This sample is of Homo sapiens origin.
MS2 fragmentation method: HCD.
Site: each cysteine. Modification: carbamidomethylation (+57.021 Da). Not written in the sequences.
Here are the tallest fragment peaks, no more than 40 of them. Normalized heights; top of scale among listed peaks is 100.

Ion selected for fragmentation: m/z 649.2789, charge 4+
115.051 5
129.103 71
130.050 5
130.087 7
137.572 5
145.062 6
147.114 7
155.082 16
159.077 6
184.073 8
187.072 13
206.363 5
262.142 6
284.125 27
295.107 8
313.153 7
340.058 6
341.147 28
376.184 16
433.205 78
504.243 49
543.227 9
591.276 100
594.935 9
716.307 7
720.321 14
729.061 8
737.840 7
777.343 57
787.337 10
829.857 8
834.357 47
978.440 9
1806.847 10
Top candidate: DSKPDKDMEASEPGEGSGGESAGGGDK
Confidence: probable
Competing matches: none found
Calculated monoisotopic mass: 2593.0722 Da
Mass error: +5.5 ppm
Protein's organism: Homo sapiens
Precursor neutral mass: 2593.086 Da
Residues the ladder does not order: D1-S17
Assigned peaks:
115.051 5 internal-GG
129.103 71 y1-H2O
130.050 5 none
130.087 7 y1-NH3
137.572 5 none
145.062 6 internal-GS
147.114 7 y1
155.082 16 internal-PG
159.077 6 internal-AS
184.073 8 none
187.072 13 internal-GE
206.363 5 none
262.142 6 y2
284.125 27 internal-EPG
295.107 8 none
313.153 7 b3-H2O
340.058 6 none
341.147 28 internal-PGEG
376.184 16 y4
433.205 78 y5
504.243 49 y6
543.227 9 none
591.276 100 y7
594.935 9 none
716.307 7 none
720.321 14 y8
729.061 8 none
737.840 7 none
777.343 57 y9
787.337 10 none
829.857 8 none
834.357 47 y10
978.440 9 none
1806.847 10 none